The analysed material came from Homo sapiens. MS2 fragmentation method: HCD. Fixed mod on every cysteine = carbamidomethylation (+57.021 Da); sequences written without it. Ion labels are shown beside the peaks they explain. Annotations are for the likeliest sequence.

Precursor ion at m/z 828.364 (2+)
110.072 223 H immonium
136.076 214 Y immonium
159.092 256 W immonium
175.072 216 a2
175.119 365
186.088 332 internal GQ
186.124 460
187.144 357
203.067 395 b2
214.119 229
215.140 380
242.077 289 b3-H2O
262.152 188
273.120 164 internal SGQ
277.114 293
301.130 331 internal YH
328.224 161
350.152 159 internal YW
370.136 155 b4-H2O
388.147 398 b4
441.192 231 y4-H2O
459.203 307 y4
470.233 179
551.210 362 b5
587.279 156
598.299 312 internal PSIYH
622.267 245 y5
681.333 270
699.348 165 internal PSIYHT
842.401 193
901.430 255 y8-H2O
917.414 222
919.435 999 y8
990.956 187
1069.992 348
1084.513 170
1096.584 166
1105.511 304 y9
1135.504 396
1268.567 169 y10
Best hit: DSGQYWPSIYHTMA
Confidence: 90%
Theoretical neutral mass: 1654.7086 Da; Intensity explained: 58%; Cleavages seen: 6 of 13; Protein: WD repeat and FYVE domain-containing protein 1 (WDFY1, Q8IWB7); Taxon: Homo sapiens; Neutral mass: 1654.713 Da; Stretches of unproven order: D1-S2, G3-Q4, P7-I9, H11-A14